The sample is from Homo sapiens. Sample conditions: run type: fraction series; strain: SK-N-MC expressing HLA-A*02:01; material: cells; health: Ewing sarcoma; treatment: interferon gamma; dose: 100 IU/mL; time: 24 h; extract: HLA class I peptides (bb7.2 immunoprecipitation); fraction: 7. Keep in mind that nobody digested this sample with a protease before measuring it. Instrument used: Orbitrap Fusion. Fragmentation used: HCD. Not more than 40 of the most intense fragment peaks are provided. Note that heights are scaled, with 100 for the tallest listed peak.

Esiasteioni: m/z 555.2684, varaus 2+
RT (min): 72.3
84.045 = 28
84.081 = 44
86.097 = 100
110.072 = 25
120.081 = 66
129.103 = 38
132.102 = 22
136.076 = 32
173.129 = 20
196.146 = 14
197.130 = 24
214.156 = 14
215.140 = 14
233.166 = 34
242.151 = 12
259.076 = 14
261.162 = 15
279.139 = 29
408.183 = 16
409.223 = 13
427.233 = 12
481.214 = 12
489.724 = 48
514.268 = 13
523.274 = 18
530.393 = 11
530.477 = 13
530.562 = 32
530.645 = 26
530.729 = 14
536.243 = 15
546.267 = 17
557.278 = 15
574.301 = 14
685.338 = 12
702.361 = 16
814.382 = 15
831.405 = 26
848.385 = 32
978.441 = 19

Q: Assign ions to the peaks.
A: {"immonium L/I": 86.097, "immonium F": 120.081, "y2": 279.139, "immonium E-H2O": 84.045, "b7": 831.405, "y1": 132.102, "b8": 978.441, "prec-CH4SO²⁺": 523.274, "prec-H2O²⁺": 546.267, "b6": 702.361, "y3": 408.183, "b5-NH3": 557.278, "y4": 536.243, "b7-NH3": 814.382, "y2-CH4SO": 215.140, "b5": 574.301, "a2": 214.156, "b4-H2O": 409.223, "b2": 242.151, "b4": 427.233, "b6-NH3": 685.338}

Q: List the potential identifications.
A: QLANFQEM[Oxidation]L
Certainty: 0.99

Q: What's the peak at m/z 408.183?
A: m/z 408.183 is assigned as y3, that is, the last 3 residues (EML), charge 1+.

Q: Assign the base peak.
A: Ion immonium L/I is the peak at m/z 86.097: the immonium ion of leucine or isoleucine.

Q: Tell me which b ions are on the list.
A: b2, b4, b5, b6, b7 and b8.

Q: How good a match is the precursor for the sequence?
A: That is an error of 0.0 ppm, since the calculated m/z is 555.2684.